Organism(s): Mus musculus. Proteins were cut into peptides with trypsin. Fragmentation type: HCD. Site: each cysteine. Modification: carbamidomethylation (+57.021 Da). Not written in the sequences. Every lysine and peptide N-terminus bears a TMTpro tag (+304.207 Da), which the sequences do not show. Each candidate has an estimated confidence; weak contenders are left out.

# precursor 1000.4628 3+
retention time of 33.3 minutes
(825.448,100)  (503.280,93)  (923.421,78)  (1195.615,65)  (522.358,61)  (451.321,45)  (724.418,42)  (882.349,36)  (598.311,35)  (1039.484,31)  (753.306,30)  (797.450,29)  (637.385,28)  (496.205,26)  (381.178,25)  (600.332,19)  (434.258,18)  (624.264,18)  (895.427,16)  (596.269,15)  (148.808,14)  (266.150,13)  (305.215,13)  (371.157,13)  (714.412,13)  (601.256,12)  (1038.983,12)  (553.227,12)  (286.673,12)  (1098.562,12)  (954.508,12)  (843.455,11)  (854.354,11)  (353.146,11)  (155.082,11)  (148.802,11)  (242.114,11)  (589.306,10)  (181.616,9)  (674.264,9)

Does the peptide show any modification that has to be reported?
Yes, list phosphorylation on S2.

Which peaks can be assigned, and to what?
int(PG) at 155.082, int(PGS) at 242.114, int(PPA) at 266.150, tag ion at 305.215, int(EPGS) at 371.157, int(PPAD) at 381.178, b(1) at 434.258, y(1) at 451.321, int(PPADD) at 496.205, b(2)-98 at 503.280, y(2) at 522.358, int(PPADDG) at 553.227, y(9)-18^2+ at 589.306, y(9)^2+ at 598.311, b(3)-98 at 600.332, b(2) at 601.256, y(3) at 637.385, y(4) at 724.418, a(5) at 895.427, b(5) at 923.421, y(6) at 954.508, y(18)^2+ at 1038.983, y(8) at 1098.562, y(9) at 1195.615

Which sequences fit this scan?
1. ES(+79.97)PPQPPADDGAEEPGSETSDAK [very high]

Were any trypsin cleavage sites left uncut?
Missed sites: 0.

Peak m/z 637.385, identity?
m/z 637.385 is identified as y(3), representing the last 3 residues (DAK), charge 1+.

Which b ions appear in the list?
b1, b2 and b5.

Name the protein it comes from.
Microtubule-associated protein tau (Mapt, P10637), residues 34 to 56.